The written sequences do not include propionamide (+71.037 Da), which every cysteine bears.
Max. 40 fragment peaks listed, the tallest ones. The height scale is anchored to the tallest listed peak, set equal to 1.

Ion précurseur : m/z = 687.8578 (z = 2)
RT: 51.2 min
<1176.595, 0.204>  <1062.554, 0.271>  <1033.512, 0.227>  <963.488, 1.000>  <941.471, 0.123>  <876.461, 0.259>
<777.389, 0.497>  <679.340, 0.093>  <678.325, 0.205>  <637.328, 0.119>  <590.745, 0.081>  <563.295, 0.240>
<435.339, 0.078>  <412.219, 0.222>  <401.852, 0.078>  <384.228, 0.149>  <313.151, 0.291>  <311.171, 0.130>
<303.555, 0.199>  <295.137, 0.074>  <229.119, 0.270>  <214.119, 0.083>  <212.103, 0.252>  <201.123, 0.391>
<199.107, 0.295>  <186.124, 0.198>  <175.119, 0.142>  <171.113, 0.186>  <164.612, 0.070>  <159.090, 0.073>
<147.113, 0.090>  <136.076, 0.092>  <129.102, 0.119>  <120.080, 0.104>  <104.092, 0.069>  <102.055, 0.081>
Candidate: TPNVSVVDLTCR, 99%
Monoisotopic mass: 1373.6973 Da | Mass error: +2.7 ppm | Backbone bonds with an ion: 9 of 11 | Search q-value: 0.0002 | Measured neutral mass: 1373.701 Da | Residues the ladder does not order: L9-C11
Annotated peaks: 171.113 -> a2; 175.119 -> y1; 186.124 -> internal-NV-CO; 199.107 -> b2; 201.123 -> internal-DL-CO; 212.103 -> internal-PN; 214.119 -> internal-NV; 229.119 -> internal-DL; 295.137 -> b3-H2O; 311.171 -> internal-PNV; 313.151 -> b3; 412.219 -> b4; 563.295 -> y4; 637.328 -> y11^2; 678.325 -> y5; 679.340 -> precursor-NH3^2; 777.389 -> y6; 876.461 -> y7; 963.488 -> y8; 1062.554 -> y9; 1176.595 -> y10

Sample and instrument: The specimen is from Bos taurus. Experimental condition: strain: German Holstein; material: kidney cortex and medulla; medium: total mixed ration, 15% crude protein. Proteins were subjected to digestion with trypsin. MS/MS acquired on Q Exactive HF.